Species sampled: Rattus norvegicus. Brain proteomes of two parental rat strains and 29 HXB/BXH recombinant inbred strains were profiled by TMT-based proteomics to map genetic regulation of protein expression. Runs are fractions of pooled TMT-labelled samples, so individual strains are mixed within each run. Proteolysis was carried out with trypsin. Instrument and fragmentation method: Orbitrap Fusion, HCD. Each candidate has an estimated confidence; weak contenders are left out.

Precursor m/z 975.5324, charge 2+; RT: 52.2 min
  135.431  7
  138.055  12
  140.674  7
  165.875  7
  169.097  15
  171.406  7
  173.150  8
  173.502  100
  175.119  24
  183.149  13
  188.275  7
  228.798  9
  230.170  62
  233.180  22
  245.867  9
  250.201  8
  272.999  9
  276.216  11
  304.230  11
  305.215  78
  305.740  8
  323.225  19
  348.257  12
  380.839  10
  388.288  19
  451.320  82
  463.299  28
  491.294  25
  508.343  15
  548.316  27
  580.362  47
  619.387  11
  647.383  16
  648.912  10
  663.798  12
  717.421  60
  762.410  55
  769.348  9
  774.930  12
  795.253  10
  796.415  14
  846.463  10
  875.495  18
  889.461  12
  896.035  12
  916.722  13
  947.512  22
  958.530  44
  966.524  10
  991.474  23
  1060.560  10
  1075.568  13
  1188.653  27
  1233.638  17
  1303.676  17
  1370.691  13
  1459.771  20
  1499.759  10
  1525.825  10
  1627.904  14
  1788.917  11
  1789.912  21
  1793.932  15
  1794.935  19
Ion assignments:
m/z 305.215: intact tag
m/z 451.320: y1
m/z 463.299: a1
m/z 491.294: b1
m/z 548.316: b2
m/z 580.362: y2
m/z 619.387: a3
m/z 647.383: b3
m/z 717.421: y3
m/z 762.410: b4
m/z 846.463: y4
m/z 875.495: b5
m/z 947.512: y5
m/z 966.524: prec-H2O^2+
m/z 1075.568: y6
m/z 1188.653: y7
m/z 1233.638: b8
m/z 1303.676: y8
m/z 1370.691: b9
m/z 1459.771: y10
Sequence: (+304.21)-WGVDLQTEHEK(+304.21)
P(correct): 99%
Mods: a TMTpro tag on the N-terminus and a TMTpro tag on K11
Theoretical neutral mass: 1949.0504 Da
Backbone bonds with an ion: 10 of 10
Measured neutral mass: 1949.050 Da